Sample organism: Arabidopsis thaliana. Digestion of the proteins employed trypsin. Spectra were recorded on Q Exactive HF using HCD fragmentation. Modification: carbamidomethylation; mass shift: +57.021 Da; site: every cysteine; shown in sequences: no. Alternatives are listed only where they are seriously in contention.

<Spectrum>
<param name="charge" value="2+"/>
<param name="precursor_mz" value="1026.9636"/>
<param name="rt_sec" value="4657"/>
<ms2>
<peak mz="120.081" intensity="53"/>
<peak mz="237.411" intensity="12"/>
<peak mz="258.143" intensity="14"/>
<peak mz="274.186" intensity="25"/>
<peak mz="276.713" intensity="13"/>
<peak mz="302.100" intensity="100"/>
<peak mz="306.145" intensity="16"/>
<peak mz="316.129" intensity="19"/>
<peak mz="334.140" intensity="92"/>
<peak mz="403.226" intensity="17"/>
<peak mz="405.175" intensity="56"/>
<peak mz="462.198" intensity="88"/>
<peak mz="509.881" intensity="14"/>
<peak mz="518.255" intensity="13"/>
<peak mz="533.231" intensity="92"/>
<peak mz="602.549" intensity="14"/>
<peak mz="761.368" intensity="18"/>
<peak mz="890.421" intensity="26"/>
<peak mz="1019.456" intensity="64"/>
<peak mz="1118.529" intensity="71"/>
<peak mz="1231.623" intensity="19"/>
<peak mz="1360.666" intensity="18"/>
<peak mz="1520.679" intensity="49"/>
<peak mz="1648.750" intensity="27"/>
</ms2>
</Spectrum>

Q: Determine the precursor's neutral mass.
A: 2051.913 Da, i.e. (m/z − 1.00728) × 2.

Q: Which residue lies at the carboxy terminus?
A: R (arginine).

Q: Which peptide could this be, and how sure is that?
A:
- [Acetyl]-GSFAGACEIVEEKDDEVR | 99%

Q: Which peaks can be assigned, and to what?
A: b6 = 533.23, b3 = 334.14, b5 = 462.20, y9 = 1118.53, y8 = 1019.46, b4 = 405.18, imm(F) = 120.08, y12 = 1520.68, y14 = 1648.75, y7 = 890.42, y2 = 274.19, b3-H2O = 316.13, y10 = 1231.62, y11 = 1360.67, y6 = 761.37, y3 = 403.23, a3 = 306.15, int. EK = 258.14, y4 = 518.26

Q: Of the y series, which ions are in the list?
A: y2, y3, y4, y6, y7, y8, y9, y10, y11, y12 and y14.

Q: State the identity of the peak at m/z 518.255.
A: The ion y4 accounts for m/z 518.255: the last 4 residues (DEVR), charge 1+.